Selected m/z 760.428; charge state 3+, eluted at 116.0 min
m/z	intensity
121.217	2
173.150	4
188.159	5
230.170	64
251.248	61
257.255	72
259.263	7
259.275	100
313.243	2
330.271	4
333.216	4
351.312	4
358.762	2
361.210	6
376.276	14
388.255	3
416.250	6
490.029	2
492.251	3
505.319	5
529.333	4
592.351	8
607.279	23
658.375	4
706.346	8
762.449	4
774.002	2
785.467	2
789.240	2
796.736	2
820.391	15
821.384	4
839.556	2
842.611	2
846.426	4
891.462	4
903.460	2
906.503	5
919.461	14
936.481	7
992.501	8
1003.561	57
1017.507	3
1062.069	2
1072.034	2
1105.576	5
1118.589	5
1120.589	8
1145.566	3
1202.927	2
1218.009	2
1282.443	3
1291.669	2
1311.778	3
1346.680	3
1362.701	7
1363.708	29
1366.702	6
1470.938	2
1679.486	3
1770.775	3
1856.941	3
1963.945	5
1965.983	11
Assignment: [+229.1629]-MMDVNVK[+229.1629]PGSGISEK[+229.1629]
Posterior probability: 99%
Lower-ranked matches: none
Backbone bonds with an ion: 12 of 14 | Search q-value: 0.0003
Ions assigned: 230.170 [intact tag]; 1003.561 [y_8]; 607.279 [b_3]; 820.391 [b_5]; 376.276 [y_1]; 919.461 [b_6]; 592.351 [y_3]; 706.346 [b_4]; 361.210 [b_1]; 906.503 [y_7]; 505.319 [y_2]; 891.462 [a_6]; 333.216 [a_1]; 762.449 [y_5]; 492.251 [b_2]
Another precursor seems to contribute: [+229.1629]-WIEMNNQK[+229.1629], charge 2, m/z 760.92; its peaks: 529.333 [b_2]; 658.375 [b_3]; 903.460 [b_5]; 992.501 [y_6]; 1017.507 [b_6]; 1145.566 [b_7]

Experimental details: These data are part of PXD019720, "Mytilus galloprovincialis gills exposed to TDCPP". Sample origin: Mytilus galloprovincialis. Experimental condition: run type: fraction series; material: gills; mixed conditions: control, solvent control (acetone) and TDCPP 10 µg/L at 7 and 28 days; extract: high pH reversed-phase peptide fraction; fraction: fraction 6. The digesting enzyme was trypsin. Acquired on LTQ Orbitrap Elite.